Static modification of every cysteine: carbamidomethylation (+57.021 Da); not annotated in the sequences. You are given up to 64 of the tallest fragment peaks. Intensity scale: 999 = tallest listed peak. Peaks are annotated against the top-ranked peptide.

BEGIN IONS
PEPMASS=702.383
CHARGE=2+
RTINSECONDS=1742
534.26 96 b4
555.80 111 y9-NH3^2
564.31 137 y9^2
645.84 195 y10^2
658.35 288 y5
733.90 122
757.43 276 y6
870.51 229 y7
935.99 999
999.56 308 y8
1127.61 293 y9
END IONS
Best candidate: LYQELVKEEPR (99%)
PTMs: none
Elemental formula: C63H102N16O20
Calculated monoisotopic mass: 1402.7456 Da
Neutral mass: 1402.751 Da
Residues whose order the peaks leave open: K7-R11

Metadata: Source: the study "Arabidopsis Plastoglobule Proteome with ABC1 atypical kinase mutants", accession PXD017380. Origin (species): Arabidopsis thaliana. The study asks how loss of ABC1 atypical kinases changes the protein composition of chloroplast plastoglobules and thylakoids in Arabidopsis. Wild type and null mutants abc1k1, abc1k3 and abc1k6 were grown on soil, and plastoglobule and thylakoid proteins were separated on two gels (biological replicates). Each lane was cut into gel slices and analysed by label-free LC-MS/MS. Sample conditions: strain: Col-0; time: 2.5 weeks growth; medium: soil, 16 hour photoperiod. Proteolytic enzyme: trypsin. Mass spectrometer: Q Exactive.